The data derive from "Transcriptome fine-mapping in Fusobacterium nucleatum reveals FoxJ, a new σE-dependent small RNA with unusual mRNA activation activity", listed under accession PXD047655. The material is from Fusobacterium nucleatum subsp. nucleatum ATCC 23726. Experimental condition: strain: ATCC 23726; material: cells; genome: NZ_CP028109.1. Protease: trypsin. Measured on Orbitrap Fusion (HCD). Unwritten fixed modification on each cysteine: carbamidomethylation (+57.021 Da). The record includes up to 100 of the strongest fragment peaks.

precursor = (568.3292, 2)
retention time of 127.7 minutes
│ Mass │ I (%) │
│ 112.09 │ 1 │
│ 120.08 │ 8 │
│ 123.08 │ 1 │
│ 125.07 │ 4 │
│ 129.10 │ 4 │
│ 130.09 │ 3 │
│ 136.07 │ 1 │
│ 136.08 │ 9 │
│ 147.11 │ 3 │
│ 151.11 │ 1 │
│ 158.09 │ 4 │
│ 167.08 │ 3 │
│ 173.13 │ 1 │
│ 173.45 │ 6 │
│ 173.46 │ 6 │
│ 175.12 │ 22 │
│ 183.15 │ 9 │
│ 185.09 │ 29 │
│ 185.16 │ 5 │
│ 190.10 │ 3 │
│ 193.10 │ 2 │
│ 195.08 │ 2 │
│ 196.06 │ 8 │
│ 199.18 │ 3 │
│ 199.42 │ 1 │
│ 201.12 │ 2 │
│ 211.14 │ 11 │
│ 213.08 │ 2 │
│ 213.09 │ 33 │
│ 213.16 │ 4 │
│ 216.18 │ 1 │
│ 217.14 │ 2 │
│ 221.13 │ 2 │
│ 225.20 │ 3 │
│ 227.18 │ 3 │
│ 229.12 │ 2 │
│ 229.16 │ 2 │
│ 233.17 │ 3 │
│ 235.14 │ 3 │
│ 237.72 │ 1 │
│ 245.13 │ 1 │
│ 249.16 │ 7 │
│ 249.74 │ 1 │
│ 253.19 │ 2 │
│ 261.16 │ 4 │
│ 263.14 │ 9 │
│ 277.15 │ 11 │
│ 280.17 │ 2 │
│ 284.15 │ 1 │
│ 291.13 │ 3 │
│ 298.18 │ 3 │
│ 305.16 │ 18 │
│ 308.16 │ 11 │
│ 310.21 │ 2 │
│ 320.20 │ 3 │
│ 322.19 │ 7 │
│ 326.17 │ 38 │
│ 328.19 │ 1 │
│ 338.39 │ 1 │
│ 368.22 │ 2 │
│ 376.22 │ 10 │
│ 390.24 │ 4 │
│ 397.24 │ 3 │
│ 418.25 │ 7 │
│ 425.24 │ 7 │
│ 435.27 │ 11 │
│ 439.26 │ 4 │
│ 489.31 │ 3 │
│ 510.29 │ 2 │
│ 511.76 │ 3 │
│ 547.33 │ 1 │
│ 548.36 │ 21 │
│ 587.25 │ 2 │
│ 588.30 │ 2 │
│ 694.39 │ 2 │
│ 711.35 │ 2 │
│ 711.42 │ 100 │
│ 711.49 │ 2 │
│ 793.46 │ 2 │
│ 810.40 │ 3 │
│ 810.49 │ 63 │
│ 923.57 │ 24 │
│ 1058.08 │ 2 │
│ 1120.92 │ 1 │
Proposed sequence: DPLVYLIFR (0.99)
PTMs: none
Precursor error: +0.1 ppm
Matched intensity: 83%
Protein match: DUF4241 domain-containing protein (HMPREF0397_0599, D5RBL4)
Organism: Fusobacterium nucleatum
Measured neutral mass: 1134.644 Da
Order not shown by the fragments: D1-P2
Identified fragments: 175.12 y1, 322.19 y2, 435.27 y3, 548.36 y4, 711.42 y5, 810.49 y6, 923.57 y7, 213.09 b2, 326.17 b3, 425.24 b4, 588.30 b5, 158.09 y1-17, 305.16 y2-17, 418.25 y3-17, 694.39 y5-17, 793.46 y6-17, 195.08 b2-18, 308.16 b3-18, 185.09 a2, 298.18 a3, 397.24 a4, 183.15 internal PL-28, 185.16 internal LV-28, 199.18 internal LI-28, 211.14 internal PL, 213.16 internal LV, 227.18 internal LI, 233.17 internal IF-28, 235.14 internal VY-28, 249.16 internal YL-28, 261.16 internal IF, 263.14 internal VY, 277.15 internal YL, 310.21 internal PLV, 376.22 internal LVY, 390.24 internal YLI, 489.31 internal LVYL, 112.09 immonium R-17, 120.08 immonium F, 136.08 immonium Y